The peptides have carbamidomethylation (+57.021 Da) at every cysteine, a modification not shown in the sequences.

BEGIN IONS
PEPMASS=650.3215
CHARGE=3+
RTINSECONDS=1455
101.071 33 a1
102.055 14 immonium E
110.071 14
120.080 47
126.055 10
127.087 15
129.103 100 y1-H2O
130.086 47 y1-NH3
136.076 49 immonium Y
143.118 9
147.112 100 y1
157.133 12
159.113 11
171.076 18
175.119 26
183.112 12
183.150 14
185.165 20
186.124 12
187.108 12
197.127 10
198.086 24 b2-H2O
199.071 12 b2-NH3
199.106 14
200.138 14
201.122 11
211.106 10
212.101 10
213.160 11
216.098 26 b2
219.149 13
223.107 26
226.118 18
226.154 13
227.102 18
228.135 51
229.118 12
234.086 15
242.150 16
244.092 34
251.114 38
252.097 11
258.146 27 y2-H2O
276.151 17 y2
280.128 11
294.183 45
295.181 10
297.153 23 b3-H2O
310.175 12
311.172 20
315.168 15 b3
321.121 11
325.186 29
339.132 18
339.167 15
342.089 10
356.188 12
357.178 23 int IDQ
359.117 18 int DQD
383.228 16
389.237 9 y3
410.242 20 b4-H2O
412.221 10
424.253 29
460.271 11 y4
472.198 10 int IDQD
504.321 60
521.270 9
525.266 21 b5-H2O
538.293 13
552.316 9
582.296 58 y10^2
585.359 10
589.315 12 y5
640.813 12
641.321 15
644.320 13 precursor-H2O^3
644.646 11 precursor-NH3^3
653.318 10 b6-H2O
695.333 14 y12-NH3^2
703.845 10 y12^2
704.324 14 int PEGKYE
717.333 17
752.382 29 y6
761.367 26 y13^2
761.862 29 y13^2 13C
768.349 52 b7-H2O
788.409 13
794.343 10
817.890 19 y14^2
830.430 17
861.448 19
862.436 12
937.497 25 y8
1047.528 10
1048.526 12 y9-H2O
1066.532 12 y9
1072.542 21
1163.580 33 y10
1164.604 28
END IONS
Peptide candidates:
- QSVIDQDPEGKYEALEK 99%
Modifications: none
Formula: C84H133N21O32
Precursor error: +0.1 ppm
Explained intensity: 47%
Cleavages seen: 13 of 16
Order not shown by the fragments: Q1-S2, Q6-D7, G10-K11

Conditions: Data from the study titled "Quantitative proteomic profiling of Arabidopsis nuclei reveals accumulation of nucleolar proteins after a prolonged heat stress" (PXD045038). The biological source of the sample is Arabidopsis thaliana. Recorded for this sample: strain: Col-0; material: seedling nuclei; time: 15-day-old seedlings; medium: MS medium with 1% sucrose; extract: nuclear protein extract. Protease: trypsin. Measured on Q Exactive Plus.